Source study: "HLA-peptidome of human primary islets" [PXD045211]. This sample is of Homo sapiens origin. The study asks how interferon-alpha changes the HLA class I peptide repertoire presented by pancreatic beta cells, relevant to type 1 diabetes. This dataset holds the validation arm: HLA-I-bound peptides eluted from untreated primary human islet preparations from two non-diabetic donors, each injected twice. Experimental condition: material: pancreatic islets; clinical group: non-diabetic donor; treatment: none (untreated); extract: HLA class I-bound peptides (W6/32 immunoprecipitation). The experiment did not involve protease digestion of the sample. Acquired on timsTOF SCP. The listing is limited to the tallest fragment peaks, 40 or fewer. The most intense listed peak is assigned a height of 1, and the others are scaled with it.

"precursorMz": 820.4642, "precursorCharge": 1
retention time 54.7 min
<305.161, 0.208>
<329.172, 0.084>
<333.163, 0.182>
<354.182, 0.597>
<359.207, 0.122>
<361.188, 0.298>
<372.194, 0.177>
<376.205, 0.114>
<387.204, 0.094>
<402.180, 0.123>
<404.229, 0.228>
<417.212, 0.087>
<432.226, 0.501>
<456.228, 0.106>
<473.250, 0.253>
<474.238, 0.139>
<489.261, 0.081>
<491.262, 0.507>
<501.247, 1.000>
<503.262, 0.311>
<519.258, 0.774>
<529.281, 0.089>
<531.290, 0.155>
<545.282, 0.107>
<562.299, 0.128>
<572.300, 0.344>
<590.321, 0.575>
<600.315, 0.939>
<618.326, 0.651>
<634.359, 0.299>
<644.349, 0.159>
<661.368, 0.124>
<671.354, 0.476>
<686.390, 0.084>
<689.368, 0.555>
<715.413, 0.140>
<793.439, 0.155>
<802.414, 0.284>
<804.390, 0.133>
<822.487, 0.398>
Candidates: {"DQKFVAI": "likely, 70%", "SVAGGFVAL": "long shot, 20%"}
The evidence is split between these peptides.
Measured neutral mass: 819.457 Da
Assignments for the leading candidate:
<305.161, 0.208> none
<329.172, 0.084> none
<333.163, 0.182> none
<354.182, 0.597> none
<359.207, 0.122> none
<361.188, 0.298> none
<372.194, 0.177> b3
<376.205, 0.114> none
<387.204, 0.094> none
<402.180, 0.123> none
<404.229, 0.228> int. QKF
<417.212, 0.087> none
<432.226, 0.501> none
<456.228, 0.106> none
<473.250, 0.253> none
<474.238, 0.139> none
<489.261, 0.081> none
<491.262, 0.507> a4
<501.247, 1.000> b4-H2O
<503.262, 0.311> none
<519.258, 0.774> b4
<529.281, 0.089> none
<531.290, 0.155> none
<545.282, 0.107> none
<562.299, 0.128> none
<572.300, 0.344> none
<590.321, 0.575> a5
<600.315, 0.939> b5-H2O
<618.326, 0.651> b5
<634.359, 0.299> none
<644.349, 0.159> none
<661.368, 0.124> a6
<671.354, 0.476> b6-H2O
<686.390, 0.084> none
<689.368, 0.555> b6
<715.413, 0.140> none
<793.439, 0.155> none
<802.414, 0.284> precursor-H2O
<804.390, 0.133> none
<822.487, 0.398> none